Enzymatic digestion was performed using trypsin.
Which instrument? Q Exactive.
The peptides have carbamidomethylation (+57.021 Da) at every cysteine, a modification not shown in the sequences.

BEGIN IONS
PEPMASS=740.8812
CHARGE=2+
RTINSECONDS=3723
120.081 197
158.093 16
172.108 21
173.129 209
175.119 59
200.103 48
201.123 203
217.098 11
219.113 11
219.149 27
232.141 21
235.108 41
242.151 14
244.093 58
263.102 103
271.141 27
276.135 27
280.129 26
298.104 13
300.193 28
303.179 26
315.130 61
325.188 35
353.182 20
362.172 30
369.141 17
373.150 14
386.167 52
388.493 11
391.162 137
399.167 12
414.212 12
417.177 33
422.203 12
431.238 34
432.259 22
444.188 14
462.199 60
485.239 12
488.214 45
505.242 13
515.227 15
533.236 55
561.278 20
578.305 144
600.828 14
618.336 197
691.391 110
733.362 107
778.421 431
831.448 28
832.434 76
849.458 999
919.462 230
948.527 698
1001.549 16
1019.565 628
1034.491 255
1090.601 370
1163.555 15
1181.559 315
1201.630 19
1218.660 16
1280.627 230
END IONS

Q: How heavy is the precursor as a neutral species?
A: A neutral mass of 1479.748 Da follows from (m/z − 1.00728) × 2.

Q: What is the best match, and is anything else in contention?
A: FDQAAVASIFQAGR (99%)

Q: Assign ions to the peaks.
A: {"F immonium": 120.08, "y1-NH3": 158.09, "int. QA-CO": 172.11, "y1": 175.12, "int. QA": 200.10, "y2": 232.14, "a2": 235.11, "int. AAV": 242.15, "int. DQ": 244.09, "b2": 263.10, "int. QAA": 271.14, "int. FQ": 276.14, "y3": 303.18, "int. DQA": 315.13, "b3-H2O": 373.15, "int. DQAA": 386.17, "b3": 391.16, "y4-NH3": 414.21, "y4": 431.24, "b4-H2O": 444.19, "b4": 462.20, "a5": 505.24, "b5-H2O": 515.23, "b5": 533.24, "y5-NH3": 561.28, "y5": 578.31, "y12-H2O(2+)": 600.83, "y6": 691.39, "y7": 778.42, "y8-H2O": 831.45, "y8-NH3": 832.43, "y8": 849.46, "y9": 948.53, "y10-H2O": 1001.55, "y10": 1019.57, "y11": 1090.60, "y12-NH3": 1201.63, "y12": 1218.66}
Apparently also in the isolation window: TVVFDSVDWSVAR, charge 2, m/z 740.88; its peaks: b2 201.12, b3 300.19, y4 432.26, y5 618.34, y6 733.36, y8 919.46, y9 1034.49, y10 1181.56, y11 1280.63